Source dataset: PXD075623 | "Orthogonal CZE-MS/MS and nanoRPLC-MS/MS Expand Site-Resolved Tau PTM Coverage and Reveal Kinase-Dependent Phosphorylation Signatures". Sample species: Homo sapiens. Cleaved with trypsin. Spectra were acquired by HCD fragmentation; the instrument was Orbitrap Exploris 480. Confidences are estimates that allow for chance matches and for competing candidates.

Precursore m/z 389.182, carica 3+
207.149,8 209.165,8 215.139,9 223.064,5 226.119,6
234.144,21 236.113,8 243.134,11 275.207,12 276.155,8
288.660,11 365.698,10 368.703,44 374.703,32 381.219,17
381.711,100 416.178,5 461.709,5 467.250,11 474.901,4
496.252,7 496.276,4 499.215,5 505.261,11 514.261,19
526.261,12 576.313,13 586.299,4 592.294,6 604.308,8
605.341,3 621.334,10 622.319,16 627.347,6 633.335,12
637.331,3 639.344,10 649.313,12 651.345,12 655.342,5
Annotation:
b2-H2O	226.119
y2	275.207
b4	416.178
y9²⁺	461.709
b5-H2O	499.215
y4	505.261
y5	592.294
y6	649.313
Best candidate: (fo)-SKDGTGSDDKK (very low); or S(fo)KDGTGSDDKK (very low)
Precursor neutral mass: 1164.524 Da